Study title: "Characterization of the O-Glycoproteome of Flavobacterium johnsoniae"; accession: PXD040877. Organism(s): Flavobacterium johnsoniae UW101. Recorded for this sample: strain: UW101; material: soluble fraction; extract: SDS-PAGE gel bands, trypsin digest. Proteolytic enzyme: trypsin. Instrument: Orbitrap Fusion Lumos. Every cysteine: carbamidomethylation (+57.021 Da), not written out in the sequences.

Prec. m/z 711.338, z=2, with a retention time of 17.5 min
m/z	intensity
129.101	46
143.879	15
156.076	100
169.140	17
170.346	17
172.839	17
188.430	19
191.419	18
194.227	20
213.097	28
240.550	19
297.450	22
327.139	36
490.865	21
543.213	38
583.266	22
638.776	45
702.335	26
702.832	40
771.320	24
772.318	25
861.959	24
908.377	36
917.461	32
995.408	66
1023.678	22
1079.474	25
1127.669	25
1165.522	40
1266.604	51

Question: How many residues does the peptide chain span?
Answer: 14 residues long.

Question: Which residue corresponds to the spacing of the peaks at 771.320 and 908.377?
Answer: Taking the difference yields 137.057, in agreement with histidine (H), residue mass 137.059.

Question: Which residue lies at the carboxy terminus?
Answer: H, that is, histidine.

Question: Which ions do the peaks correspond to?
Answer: 156.076 -> y1+, 213.097 -> y2+, 327.139 -> y4+, 543.213 -> y6+, 583.266 -> y12++, 638.776 -> y13-NH3++, 702.335 -> precursor-H2O++, 702.832 -> precursor-NH3++, 771.320 -> y8+, 908.377 -> y9+, 995.408 -> y10+, 1165.522 -> y12+, 1266.604 -> b13+

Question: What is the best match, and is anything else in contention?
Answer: KQGISHVESEGGGH (prob. 99%)

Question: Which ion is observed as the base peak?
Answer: m/z 156.076 is identified as y1+, representing the last residue (H), charge 1+.

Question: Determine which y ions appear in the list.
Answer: y1, y2, y4, y6, y8, y9, y10 and y12.